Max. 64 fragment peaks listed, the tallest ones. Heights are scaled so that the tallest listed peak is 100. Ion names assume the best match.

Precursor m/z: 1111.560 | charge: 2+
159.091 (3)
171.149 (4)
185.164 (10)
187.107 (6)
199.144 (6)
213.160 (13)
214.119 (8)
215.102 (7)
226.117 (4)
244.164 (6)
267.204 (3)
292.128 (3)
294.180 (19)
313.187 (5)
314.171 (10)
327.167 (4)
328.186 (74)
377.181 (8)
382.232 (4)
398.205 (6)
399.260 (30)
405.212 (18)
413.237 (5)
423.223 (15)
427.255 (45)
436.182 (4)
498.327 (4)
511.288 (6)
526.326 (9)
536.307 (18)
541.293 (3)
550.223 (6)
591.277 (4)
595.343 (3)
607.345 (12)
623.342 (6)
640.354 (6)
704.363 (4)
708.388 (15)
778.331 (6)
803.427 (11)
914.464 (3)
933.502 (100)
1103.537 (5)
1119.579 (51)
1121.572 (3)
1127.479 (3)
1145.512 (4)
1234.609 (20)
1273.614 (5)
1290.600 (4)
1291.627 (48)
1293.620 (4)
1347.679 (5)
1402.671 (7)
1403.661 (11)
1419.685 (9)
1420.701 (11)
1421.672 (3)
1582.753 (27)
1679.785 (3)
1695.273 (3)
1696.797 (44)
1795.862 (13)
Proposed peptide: unknown

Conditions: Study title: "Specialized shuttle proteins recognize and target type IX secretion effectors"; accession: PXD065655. Derived from Flavobacterium johnsoniae. The sample: strain: CJ1827 (streptomycin-resistant derivative of ATCC 17061); material: cell lysate; medium: Casitone Yeast Extract (CYE); extract: anti-GFP co-immunoprecipitation after DSSO cross-linking. The peptides result from digestion with trypsin. The experiment used Q Exactive Plus as its mass spectrometer. Fragment peaks have been charge-reduced to 1+ wherever their charge could be determined.